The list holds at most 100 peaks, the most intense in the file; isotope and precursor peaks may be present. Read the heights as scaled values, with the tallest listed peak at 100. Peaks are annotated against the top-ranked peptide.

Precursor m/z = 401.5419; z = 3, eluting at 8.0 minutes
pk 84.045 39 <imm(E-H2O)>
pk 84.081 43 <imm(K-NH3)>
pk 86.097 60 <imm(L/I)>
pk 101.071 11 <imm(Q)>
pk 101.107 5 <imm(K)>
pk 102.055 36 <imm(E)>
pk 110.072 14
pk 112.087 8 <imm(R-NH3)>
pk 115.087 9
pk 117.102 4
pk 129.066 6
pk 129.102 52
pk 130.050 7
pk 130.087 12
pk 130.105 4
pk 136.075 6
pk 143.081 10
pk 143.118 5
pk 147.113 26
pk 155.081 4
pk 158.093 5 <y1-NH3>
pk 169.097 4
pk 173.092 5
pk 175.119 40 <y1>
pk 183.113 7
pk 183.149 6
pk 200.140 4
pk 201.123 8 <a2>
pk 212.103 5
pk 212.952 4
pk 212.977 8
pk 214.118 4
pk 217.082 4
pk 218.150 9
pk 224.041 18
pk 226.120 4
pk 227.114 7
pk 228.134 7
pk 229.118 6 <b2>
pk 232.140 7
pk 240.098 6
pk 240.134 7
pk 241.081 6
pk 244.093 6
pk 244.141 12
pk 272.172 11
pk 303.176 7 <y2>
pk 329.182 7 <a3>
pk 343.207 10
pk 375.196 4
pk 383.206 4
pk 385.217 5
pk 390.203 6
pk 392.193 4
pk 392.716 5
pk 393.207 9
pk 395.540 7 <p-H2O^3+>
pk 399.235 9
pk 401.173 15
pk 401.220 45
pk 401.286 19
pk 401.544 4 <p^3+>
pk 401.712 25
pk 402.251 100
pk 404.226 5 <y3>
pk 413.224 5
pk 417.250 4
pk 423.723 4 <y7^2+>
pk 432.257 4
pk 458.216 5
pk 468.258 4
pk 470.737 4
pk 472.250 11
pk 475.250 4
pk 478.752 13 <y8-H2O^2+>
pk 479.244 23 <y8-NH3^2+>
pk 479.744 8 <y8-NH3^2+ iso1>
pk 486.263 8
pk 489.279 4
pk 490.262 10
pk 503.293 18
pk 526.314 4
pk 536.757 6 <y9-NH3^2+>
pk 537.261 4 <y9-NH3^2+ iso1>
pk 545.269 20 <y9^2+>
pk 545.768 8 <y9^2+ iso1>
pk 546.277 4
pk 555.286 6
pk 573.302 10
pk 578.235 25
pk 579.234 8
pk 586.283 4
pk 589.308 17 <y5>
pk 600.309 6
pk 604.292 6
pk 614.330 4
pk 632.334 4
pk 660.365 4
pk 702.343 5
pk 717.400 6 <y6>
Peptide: LDQEKGQTQR
ID confidence: 0.99
Alternative assignments: none
Modifications: none
Protein match: Mitochondrial Rho GTPase 2 (RHOT2, Q5E9M9)
Species: Bos taurus
Residues whose order the peaks leave open: G6-Q7

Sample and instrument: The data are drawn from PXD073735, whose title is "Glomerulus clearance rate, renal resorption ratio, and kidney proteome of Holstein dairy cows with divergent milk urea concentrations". This sample is of Bos taurus origin. The peptides result from digestion with trypsin. The mass spectrometer used for acquisition was Q Exactive HF.